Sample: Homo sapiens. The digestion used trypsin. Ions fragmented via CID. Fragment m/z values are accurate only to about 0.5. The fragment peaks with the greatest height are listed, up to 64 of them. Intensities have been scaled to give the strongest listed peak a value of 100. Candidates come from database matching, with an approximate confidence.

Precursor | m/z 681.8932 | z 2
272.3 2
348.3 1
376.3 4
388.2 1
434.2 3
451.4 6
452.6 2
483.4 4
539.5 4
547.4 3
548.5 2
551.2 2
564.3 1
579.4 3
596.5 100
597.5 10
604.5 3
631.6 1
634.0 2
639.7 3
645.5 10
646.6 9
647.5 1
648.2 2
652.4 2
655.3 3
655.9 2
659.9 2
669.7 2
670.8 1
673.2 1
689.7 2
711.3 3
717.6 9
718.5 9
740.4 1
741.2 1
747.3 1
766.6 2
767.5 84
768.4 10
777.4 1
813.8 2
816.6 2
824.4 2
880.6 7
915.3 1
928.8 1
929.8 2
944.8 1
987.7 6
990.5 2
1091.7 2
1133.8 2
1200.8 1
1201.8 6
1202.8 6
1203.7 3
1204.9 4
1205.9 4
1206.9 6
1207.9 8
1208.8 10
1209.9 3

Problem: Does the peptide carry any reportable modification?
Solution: Yes (a TMTpro tag on the N-terminus).

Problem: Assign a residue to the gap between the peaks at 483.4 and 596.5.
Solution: Peak-to-peak difference 113.1; matches leucine or isoleucine (L/I), residue mass 113.1.

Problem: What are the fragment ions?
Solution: 272.3 y2+ +PR; 483.4 y4+ +PN; 596.5 y5+ +I; 987.7 y8+ +YLD; 376.3 b1+ +(+304.21)-A; 539.5 b2+ +Y; 652.4 b3+ +L; 767.5 b4+ +D; 880.6 b5+ +I; 1091.7 b7+ +PN; 579.4 y5-NH3+; 597.5 y5+ isotope; 768.4 b4+ isotope

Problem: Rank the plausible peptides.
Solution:
  (+304.21)-AYLDIPNPR (0.99)

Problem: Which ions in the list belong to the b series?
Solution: b1, b2, b3, b4, b5 and b7.